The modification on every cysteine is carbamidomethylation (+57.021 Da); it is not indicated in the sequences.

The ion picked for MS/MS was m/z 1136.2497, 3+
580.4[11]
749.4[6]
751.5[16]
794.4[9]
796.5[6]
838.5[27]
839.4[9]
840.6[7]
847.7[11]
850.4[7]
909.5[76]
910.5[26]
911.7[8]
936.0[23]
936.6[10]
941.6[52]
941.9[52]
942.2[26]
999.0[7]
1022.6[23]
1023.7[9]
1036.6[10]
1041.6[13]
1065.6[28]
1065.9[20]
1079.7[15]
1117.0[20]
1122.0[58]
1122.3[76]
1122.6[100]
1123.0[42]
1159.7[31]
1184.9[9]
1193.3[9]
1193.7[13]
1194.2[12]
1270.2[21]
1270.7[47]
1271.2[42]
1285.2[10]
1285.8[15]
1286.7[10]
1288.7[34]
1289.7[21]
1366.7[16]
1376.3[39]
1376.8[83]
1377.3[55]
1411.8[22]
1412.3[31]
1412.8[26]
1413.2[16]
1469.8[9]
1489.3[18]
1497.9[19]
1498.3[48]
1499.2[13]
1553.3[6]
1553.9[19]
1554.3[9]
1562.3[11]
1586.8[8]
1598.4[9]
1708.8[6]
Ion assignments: 751.5 [y6] | 838.5 [y7] | 909.5 [y8] | 1022.6 [y9] | 1159.7 [y10] | 580.4 [y10^2] | 1288.7 [y11] | 1586.8 [y14] | 1270.2 [y23^2] | 1376.3 [y25^2] | 1411.8 [y26^2] | 941.9 [y26^3] | 1497.9 [y28^2] | 999.0 [y28^3] | 1065.6 [y30^3] | 1193.3 [b23^2] | 1285.2 [b25^2] | 839.4 [y7 M+1] | 910.5 [y8 M+1] | 1023.7 [y9 M+1] | 1289.7 [y11 M+1]
Putative IDs:
  (+43.01)-GLAQGDAPDLATRVEGLLGQIEHLASYGENLR - very low, 30%
  other - medium, 70%

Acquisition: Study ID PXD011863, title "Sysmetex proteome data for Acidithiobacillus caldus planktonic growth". Taxonomy: Acidithiobacillus caldus. Experimental condition: material: planktonic cells. The peptides come from proteins digested with trypsin. MS used: LTQ Orbitrap Elite. Low-resolution MS/MS; allow 0.5 m/z on fragment masses.